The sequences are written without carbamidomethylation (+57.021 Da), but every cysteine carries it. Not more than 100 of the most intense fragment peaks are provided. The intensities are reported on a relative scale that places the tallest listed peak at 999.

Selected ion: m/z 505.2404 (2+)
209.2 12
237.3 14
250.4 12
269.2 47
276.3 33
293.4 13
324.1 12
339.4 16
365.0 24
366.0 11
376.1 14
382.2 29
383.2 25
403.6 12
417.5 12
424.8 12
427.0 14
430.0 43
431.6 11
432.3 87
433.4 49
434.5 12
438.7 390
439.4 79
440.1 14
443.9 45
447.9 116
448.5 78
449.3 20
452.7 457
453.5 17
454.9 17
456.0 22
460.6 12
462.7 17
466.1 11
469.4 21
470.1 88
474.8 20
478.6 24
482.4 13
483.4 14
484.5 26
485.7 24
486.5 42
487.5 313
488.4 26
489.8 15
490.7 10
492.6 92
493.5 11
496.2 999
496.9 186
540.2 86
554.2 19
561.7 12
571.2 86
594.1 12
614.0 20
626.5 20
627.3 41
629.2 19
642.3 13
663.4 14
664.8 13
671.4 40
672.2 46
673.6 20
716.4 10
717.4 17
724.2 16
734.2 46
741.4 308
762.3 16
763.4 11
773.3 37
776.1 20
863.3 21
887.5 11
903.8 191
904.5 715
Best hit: KFYTSNYS
Certainty: 99%
Elemental formula: C47H64N10O15; Calculated mass: 1008.4553 Da; Precursor mass error: +10.9 ppm; Matched intensity: 52%; Cleavages seen: 6 of 7; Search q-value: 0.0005; Protein match: Os07g0640100 protein (OJ1340_C08.134, A3BMP0); Residues: 124-131; Organism: Oryza sativa; Neutral mass: 1008.466 Da; Order not shown by the fragments: K1-F2
Annotation: 269.2 [y(2)] | 276.3 [b(2)] | 452.7 [b(7)^2] | 470.1 [y(4)] | 496.2 [parent-18^2] | 540.2 [b(4)] | 571.2 [y(5)] | 627.3 [b(5)] | 734.2 [y(6)] | 741.4 [b(6)] | 863.3 [y(7)-18] | 904.5 [b(7)]

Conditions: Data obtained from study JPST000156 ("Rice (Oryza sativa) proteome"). Organism(s): Oryza sativa. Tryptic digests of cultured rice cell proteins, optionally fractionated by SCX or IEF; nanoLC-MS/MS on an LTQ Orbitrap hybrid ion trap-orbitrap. Sample details: material: undifferentiated cultured cells; extract: tryptic digest; fraction: IEF fraction 5. Proteolysis was carried out with trypsin. For these measurements the instrument was LTQ Orbitrap. Low-resolution MS/MS; allow 0.5 m/z on fragment masses.